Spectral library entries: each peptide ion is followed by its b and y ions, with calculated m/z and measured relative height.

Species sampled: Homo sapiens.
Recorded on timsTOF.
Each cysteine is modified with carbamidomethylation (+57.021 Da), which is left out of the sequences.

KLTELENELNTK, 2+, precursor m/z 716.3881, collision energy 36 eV
• 1070.573 → 100 b9
• 343.234 → 97 b3
• 1089.542 → 71 y9
• 718.373 → 63 y6
• 242.186 → 60 b2
• 362.203 → 55 y3
• 585.361 → 54 b5
• 828.446 → 54 b7
• 847.416 → 52 y7
• 1184.616 → 48 b10
• 960.500 → 47 y8
• 1303.674 → 47 y11
• 248.160 → 46 y2
• 472.277 → 44 b4
• 1285.663 → 40 b11
• 957.489 → 37 b8
• 714.403 → 36 b6
• 1190.590 → 29 y10

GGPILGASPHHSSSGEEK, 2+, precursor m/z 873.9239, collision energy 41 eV
• 495.293 → 100 b6
• 636.284 → 85 y6
• 276.155 → 79 y2
• 1181.518 → 79 y11
• 549.251 → 78 y5
• 653.362 → 73 b8
• 566.330 → 69 b7
• 325.187 → 65 b4
• 1094.486 → 59 y10
• 1252.555 → 58 y12
• 1309.577 → 53 y13
• 860.374 → 51 y8
• 997.433 → 47 y9
• 1471.692 → 47 b16
• 723.316 → 46 y7
• 438.271 → 44 b5
• 1285.628 → 39 b14
• 462.219 → 38 y4
• 1422.661 → 35 y14
• 887.473 → 29 b10

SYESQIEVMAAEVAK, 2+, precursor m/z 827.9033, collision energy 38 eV
• 947.487 → 100 y9
• 380.145 → 88 b3
• 719.376 → 86 y7
• 588.335 → 86 y6
• 317.218 → 77 y3
• 446.261 → 61 y4
• 251.103 → 59 b2
• 708.320 → 54 b6
• 517.298 → 48 y5
• 467.177 → 43 b4
• 595.236 → 34 b5
• 837.362 → 34 b7
• 1338.588 → 33 b12
• 818.444 → 30 y8
• 1138.509 → 27 b10
• 936.431 → 26 b8
• 1060.571 → 26 y10
• 1067.471 → 25 b9
• 1275.661 → 22 y12
• 1209.546 → 22 b11
• 1188.629 → 19 y11
• 1437.657 → 16 b13

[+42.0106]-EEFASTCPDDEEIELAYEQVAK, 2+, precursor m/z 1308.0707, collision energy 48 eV
• 808.420 → 100 y7
• 574.320 → 73 y5
• 445.277 → 69 y4
• 317.218 → 47 y3
• 519.209 → 44 b4
• 448.171 → 39 b3
• 301.103 → 33 b2
• 737.383 → 33 y6
• 921.504 → 31 y8
• 707.288 → 28 b6
• 867.319 → 28 b7
• 606.241 → 21 b5
• 1050.547 → 20 y9
• 1421.716 → 18 y12
• 1565.595 → 17 b13

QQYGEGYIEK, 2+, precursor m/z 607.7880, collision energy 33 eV
• 795.388 → 100 y7
• 389.239 → 89 y3
• 552.303 → 66 y4
• 609.324 → 65 y5
• 958.452 → 64 y8
• 276.155 → 57 y2
• 420.188 → 48 b3
• 826.337 → 48 b7
• 738.367 → 40 y6
• 477.209 → 39 b4
• 1086.510 → 33 y9

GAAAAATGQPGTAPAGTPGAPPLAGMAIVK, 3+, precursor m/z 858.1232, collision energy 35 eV
• 611.355 → 100 y13^2
• 996.591 → 70 y10
• 498.799 → 64 y10^2
• 699.342 → 63 b9
• 514.262 → 33 b7
• 413.214 → 28 b6
• 774.434 → 28 y17^2
• 1221.702 → 24 y13
• 1351.660 → 23 b17
• 690.389 → 22 y15^2
• 661.879 → 22 y14^2
• 342.177 → 21 b5
• 450.273 → 21 y9^2
• 618.364 → 21 y6
• 689.401 → 20 y7
• 937.514 → 20 y21^2
• 1250.612 → 16 b16
• 1001.543 → 16 y22^2
• 954.464 → 16 b12
• 809.953 → 15 y18^2
• 430.302 → 13 y4
• 1124.650 → 13 y12
• 888.987 → 12 y20^2
• 1322.750 → 12 y14
• 853.416 → 11 b11
• 1025.501 → 11 b13
• 1576.771 → 10 b20
• 1116.096 → 10 y25^2
• 1030.054 → 10 y23^2
• 271.140 → 9 b4
• 1151.615 → 9 y26^2
• 561.343 → 8 y5
• 1547.861 → 8 y17
• 571.283 → 8 b8
• 796.395 → 7 b10
• 899.538 → 7 y9
• 1379.771 → 6 y15
• 1067.628 → 6 y11
• 1080.578 → 6 y24^2

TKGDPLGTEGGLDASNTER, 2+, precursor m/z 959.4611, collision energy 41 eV
• 1249.566 → 100 y12
• 770.404 → 72 b8
• 606.284 → 56 y5
• 612.335 → 56 b6
• 402.198 → 44 b4
• 962.454 → 43 y9
• 1019.475 → 28 y10
• 1688.772 → 21 y17

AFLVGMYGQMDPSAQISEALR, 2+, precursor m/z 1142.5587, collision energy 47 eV
• 575.315 → 100 y5
• 619.327 → 90 b6
• 359.240 → 89 y3
• 782.391 → 83 b7
• 288.203 → 81 y2
• 488.287 → 81 b5
• 1665.790 → 67 y15
• 1071.579 → 58 y10
• 1317.647 → 58 y12
• 1098.511 → 51 b10
• 488.283 → 50 y4
• 1213.538 → 48 b11
• 688.399 → 46 y6
• 974.527 → 46 y9
• 431.265 → 43 b4
• 967.471 → 40 b9
• 816.457 → 38 y7
• 839.412 → 36 b8
• 332.197 → 36 b3
• 1186.606 → 30 y11
• 1502.727 → 20 y14
• 887.495 → 19 y8

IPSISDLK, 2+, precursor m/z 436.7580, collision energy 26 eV
• 759.425 → 100 y7
• 613.319 → 61 b6
• 662.372 → 44 y6
• 462.256 → 33 y4
• 298.176 → 30 b3
• 575.340 → 29 y5
• 726.403 → 19 b7
• 260.197 → 15 y2
• 375.224 → 14 y3

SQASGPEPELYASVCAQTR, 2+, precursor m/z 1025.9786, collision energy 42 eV
• 1168.578 → 100 y10
• 635.293 → 79 y5
• 892.431 → 74 y8
• 1159.527 → 61 b11
• 657.284 → 51 b7
• 821.393 → 42 y7
• 996.463 → 41 b10
• 1055.494 → 38 y9
• 1523.716 → 30 y13
• 1416.664 → 26 b14

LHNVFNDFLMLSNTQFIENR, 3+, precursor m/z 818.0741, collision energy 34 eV
• 678.357 → 100 y5
• 550.780 → 73 b9^2
• 418.204 → 63 y3
• 907.463 → 62 y7
• 961.467 → 58 b16^2
• 672.842 → 57 b11^2
• 616.300 → 56 b10^2
• 1082.530 → 52 b18^2
• 554.773 → 48 y9^2
• 716.358 → 48 b12^2
• 1108.538 → 47 y9
• 611.315 → 43 y10^2
• 887.933 → 42 b15^2
• 994.980 → 39 y16^2
• 806.416 → 38 y6
• 1100.552 → 37 b9
• 1344.677 → 35 b11
• 251.150 → 34 b2
• 494.238 → 34 b8^2
• 987.468 → 33 b8
• 773.380 → 31 b13^2
• 1018.009 → 31 b17^2
• 511.257 → 31 y8^2
• 403.711 → 30 y6^2
• 531.289 → 29 y4
• 454.235 → 28 y7^2
• 1352.663 → 27 y11
• 1545.752 → 27 b13
• 464.262 → 27 b4
• 611.330 → 26 b5
• 823.903 → 25 b14^2
• 1101.536 → 24 y18^2
• 1465.747 → 24 y12
• 289.162 → 23 y2
• 1231.593 → 21 b10
• 725.373 → 20 b6
• 1021.506 → 19 y8
• 733.377 → 17 y12^2
• 1431.709 → 17 b12
• 420.704 → 16 b7^2
• 840.400 → 16 b7
• 1646.800 → 14 b14
• 1221.622 → 10 y10

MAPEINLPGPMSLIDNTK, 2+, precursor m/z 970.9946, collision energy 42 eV
• 248.160 → 100 y2
• 590.314 → 98 y5
• 1151.559 → 90 b11
• 542.264 → 84 b5
• 656.307 → 80 b6
• 362.203 → 78 y3
• 429.180 → 69 b4
• 477.230 → 67 y4
• 1172.598 → 57 y11
• 790.430 → 54 y7
• 923.466 → 48 b9
• 1285.682 → 37 y12
• 769.391 → 24 b7
• 1075.545 → 23 y10
• 1399.725 → 22 y13
• 1512.809 → 22 y14

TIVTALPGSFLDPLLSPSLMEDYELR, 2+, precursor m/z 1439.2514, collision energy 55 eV
• 417.246 → 100 y3
• 599.376 → 90 b6
• 955.419 → 78 y7
• 1215.662 → 65 b12
• 486.292 → 55 b5
• 1339.620 → 51 y11
• 1100.635 → 45 b11

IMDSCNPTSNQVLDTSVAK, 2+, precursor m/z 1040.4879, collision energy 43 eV
• 733.409 → 100 y7
• 620.325 → 94 y6
• 721.264 → 93 b6
• 1262.659 → 84 y12
• 1161.611 → 71 y11
• 404.250 → 63 y4
• 1473.754 → 50 y14
• 505.298 → 47 y5
• 1359.711 → 42 y13
• 1074.579 → 38 y10